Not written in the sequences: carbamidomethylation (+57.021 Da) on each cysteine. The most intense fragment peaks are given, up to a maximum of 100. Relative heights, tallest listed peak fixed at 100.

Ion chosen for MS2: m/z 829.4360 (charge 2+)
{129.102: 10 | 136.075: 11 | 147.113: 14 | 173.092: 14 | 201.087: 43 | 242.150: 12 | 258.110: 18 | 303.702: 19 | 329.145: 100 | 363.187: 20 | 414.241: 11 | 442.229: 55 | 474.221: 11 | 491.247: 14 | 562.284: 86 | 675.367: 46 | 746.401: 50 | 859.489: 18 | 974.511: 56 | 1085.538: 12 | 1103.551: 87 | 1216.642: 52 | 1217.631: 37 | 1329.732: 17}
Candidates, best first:
1. AEQLLEDLAIAQSEK (confidence 99%)
Modified residues: none
Molecular formula: C71H120N18O27
Precursor mass error: +0.3 ppm
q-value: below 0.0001
Source protein: ABC transporter ATP-binding protein (IGS65_002335, A0AAX1K3Q0)
Protein's organism: Streptococcus mutans
Observed mass: 1656.857 Da
Order not fixed by the main ion series: A1-E2, S13-E14
Explained peaks: 129.102 (y1-H2O), 147.113 (y1), 173.092 (a2), 201.087 (b2), 242.150 (internal QL), 258.110 (internal EQ), 329.145 (b3), 363.187 (y3), 442.229 (b4), 474.221 (y4-NH3), 491.247 (y4), 562.284 (y5), 675.367 (y6), 746.401 (y7), 859.489 (y8), 974.511 (y9), 1085.538 (y10-H2O), 1103.551 (y10), 1216.642 (y11), 1329.732 (y12)

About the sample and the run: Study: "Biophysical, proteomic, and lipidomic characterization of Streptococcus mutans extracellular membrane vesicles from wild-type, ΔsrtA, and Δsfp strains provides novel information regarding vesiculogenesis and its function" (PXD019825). In terms of species, the sample is from Streptococcus mutans serotype C. enzyme=trypsin. The experiment used Q Exactive HF as its mass spectrometer.